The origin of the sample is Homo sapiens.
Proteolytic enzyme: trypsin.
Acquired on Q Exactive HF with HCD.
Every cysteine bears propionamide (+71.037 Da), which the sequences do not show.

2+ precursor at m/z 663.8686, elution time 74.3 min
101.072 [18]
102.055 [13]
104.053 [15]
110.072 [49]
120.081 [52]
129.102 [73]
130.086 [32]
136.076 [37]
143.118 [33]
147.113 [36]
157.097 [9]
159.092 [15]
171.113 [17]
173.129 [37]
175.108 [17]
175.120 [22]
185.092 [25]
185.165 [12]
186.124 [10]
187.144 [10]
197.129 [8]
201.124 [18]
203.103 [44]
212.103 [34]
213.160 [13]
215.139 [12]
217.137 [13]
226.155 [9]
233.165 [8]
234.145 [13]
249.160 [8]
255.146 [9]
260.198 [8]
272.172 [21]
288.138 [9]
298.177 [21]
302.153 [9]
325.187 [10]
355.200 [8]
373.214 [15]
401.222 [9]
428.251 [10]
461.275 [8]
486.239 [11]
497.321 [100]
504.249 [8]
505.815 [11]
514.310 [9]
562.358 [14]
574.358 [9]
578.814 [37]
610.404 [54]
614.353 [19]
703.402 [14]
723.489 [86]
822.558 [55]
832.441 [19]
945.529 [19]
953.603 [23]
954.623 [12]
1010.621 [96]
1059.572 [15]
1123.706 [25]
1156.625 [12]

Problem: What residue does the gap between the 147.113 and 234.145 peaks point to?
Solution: That is a gap of 87.032, so it matches serine (S) (residue mass 87.032).

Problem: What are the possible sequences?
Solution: AVPNLEELNISK
Confidence in the match: 99%

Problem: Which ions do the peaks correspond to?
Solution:
y1-H2O+ 129.102
y10++ 578.814
y1+ 147.113
a2+ 143.118
y1-NH3+ 130.086
y8+ 945.529
y7+ 832.441
b2+ 171.113
y9+ 1059.572
y6+ 703.402
immonium E 102.055
y2+ 234.145
y10+ 1156.625
y5+ 574.358
y4+ 461.275